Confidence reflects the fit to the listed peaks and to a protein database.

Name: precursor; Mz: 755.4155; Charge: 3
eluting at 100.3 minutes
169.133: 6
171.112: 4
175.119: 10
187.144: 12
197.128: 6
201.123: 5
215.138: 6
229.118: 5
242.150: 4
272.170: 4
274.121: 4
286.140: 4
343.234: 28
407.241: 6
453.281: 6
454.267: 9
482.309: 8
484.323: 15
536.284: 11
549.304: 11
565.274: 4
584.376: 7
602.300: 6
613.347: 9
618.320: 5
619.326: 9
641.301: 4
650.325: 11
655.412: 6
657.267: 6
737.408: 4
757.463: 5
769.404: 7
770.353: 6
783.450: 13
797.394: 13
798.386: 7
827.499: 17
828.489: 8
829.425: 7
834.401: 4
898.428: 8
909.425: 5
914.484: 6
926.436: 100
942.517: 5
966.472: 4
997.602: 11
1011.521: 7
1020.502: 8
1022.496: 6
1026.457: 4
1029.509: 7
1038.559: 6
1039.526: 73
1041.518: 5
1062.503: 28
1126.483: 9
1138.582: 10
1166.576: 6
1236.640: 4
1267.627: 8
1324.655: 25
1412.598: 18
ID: VLH[+57.0215]ENFEIVEGIATAIQPVK
Certainty: 0.60
Alternatives: [+57.0215]-VLHENFEIVEGIATAIQPVK, probability 0.10
Same sequence; the site is what is uncertain.
Explained peaks for the leading candidate:
169.13,internal-PV-CO
171.11,internal-GI
197.13,internal-PV
201.12,internal-VE-CO
229.12,internal-VE
242.15,internal-IQ
286.14,internal-VEG
343.23,y3
407.24,b3
453.28,y4-H2O
454.27,y4-NH3
536.28,b4
584.38,y5
650.33,b5
655.41,y6
769.40,a6
797.39,b6
827.50,y8
926.44,b7
997.60,y10
1011.52,a8
1022.50,b8-NH3
1039.53,b8
1138.58,b9
1267.63,b10
1324.66,b11

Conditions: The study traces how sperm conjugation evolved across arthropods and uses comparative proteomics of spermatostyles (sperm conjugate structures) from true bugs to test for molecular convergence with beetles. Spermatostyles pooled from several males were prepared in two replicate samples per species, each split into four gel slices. Sample details: organism: Cuerna striata; material: spermatostyles (pooled from several males); extract: SDS-PAGE gel slice, in-gel tryptic digest; fraction: gel slice 2. Digestion: trypsin. Data were collected on Orbitrap Fusion Lumos.